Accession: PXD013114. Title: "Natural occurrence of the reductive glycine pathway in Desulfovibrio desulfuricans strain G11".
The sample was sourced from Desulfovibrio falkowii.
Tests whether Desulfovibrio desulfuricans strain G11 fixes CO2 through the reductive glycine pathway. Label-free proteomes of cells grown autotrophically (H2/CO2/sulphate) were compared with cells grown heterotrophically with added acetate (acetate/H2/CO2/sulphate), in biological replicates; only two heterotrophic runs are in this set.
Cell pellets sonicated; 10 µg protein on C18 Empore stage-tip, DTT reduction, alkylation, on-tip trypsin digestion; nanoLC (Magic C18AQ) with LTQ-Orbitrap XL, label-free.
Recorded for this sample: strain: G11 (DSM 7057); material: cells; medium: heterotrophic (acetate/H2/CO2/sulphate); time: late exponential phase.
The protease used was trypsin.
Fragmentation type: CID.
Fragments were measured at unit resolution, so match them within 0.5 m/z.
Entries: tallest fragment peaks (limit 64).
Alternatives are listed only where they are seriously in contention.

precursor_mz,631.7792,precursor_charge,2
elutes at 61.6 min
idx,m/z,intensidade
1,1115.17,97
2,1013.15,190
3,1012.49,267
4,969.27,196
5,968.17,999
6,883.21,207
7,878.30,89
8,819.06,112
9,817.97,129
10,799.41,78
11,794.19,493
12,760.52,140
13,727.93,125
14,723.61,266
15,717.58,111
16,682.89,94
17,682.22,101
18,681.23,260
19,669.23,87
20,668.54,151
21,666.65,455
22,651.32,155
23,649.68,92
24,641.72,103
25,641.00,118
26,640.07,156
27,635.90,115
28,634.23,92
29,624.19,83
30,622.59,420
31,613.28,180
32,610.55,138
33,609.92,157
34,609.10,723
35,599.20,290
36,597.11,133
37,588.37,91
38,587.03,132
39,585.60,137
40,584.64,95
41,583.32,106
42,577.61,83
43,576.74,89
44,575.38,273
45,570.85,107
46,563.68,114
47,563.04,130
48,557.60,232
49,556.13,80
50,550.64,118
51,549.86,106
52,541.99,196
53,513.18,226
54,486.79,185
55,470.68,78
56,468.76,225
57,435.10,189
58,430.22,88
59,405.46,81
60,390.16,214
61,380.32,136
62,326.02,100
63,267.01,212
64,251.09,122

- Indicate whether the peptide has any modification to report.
  Yes. Reportable: oxidation on M1 and propionamide on C3.

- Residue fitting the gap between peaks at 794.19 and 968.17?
  Observed 173.98, residue mass 174.05, matched to cysteine (C) with propionamide.

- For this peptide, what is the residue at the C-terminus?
  Lysine, K.

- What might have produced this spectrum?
  M[Oxidation]FC[Propionamide]AGYLEGGK (confidence 99%)

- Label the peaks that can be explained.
  267.01 a2 | 390.16 y4 | 597.11 b5 | 622.59 p-H2O^2 | 666.65 y6 | 794.19 y8 | 968.17 y9 | 969.27 y9 M+1

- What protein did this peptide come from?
  Serine protease 1 (PRSS1, P00760, Bos taurus), residues 183 to 193.

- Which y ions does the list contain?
  y4, y6, y8 and y9.

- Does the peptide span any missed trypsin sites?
  No missed cleavages.

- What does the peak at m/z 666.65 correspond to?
  m/z 666.65, ion y6, the last 6 residues (YLEGGK), charge 1+.